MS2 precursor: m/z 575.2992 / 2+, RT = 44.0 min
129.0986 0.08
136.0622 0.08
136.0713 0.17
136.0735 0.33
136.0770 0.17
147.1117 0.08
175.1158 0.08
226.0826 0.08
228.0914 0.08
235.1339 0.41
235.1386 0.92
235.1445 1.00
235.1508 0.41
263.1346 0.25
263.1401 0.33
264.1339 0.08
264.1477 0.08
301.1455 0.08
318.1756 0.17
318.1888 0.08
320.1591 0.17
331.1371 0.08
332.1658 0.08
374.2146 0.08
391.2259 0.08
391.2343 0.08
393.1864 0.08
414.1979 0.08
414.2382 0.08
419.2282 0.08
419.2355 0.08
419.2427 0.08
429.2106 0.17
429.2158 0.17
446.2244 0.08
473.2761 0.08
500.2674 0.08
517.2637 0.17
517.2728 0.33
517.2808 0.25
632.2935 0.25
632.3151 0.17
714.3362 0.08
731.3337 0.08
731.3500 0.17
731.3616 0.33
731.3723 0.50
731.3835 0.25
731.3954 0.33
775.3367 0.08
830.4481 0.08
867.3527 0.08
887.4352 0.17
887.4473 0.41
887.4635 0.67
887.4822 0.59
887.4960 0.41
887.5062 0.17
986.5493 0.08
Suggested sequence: YVGVVDAQNGK
Assignment confidence: almost certain, 99%
Modifications: none
Cleavages seen: 7 of 10
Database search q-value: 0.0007
Source protein: ACT domain-containing protein (CHLRE_18g749447v5, A0A2K3CNJ5)
Neutral mass: 1148.584 Da
Residues the ladder does not order: Y1-V2, A7-Q8, N9-G10
Ion assignments:
a2 235.1445
y9 887.4635
y7 731.3723
b2 263.1401
y5 517.2728
y6 632.2935
imm. Y 136.0770
y3 318.1756
b3 320.1591
y4-NH3 429.2106
y1 147.1117
y3-NH3 301.1455
a4 391.2343
int. VDAQ 414.1979
b4 419.2282
y7-NH3 714.3362
y8 830.4481

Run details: Taxonomy: Chlamydomonas reinhardtii. The enzyme used for digestion was trypsin. The instrument was TripleTOF 5600.